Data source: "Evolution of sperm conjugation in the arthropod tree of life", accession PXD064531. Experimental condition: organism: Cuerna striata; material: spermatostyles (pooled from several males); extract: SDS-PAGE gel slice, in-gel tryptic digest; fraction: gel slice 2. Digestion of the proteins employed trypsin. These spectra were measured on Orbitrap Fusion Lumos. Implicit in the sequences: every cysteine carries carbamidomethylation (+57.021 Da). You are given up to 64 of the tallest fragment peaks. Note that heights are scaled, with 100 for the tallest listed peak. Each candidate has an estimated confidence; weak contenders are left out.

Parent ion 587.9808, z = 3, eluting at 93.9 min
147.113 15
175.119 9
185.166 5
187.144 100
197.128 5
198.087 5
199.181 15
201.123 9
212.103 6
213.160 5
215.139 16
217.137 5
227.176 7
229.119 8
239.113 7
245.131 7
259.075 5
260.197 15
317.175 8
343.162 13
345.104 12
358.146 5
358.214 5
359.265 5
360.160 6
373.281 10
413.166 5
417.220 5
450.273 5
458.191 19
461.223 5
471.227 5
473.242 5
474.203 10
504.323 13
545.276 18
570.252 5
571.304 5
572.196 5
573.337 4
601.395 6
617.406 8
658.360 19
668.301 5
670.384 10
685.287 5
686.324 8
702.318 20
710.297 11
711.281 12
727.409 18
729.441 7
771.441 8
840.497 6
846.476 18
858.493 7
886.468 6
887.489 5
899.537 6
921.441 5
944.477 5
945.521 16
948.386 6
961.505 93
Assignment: QM(ox)VIDTLSEQIEVLK
Assignment confidence: 90%
Alternative assignments: -
Modified residues: oxidation on M2 | Share of listed intensity explained: 12% | Backbone bonds with an ion: 6 of 14 | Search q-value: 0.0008 | Source protein: DUF4795 domain-containing protein (g.27942, A0A1B6GVF0) | Residues: 276-290 | Precursor neutral mass: 1760.921 Da
Annotation:
147.113 y1
212.103 b2-64
259.075 b2-17
260.197 y2
358.146 b3-17
359.265 y3
471.227 b4-17
601.395 y5
686.324 b6-18
858.493 y7
945.521 y8
Another precursor seems to contribute: MDGTVDAWDILQNQR (3+, m/z 587.95): y1 175.119, y3 417.220, y4 545.276, y5 658.360, y6 771.441, y7 886.468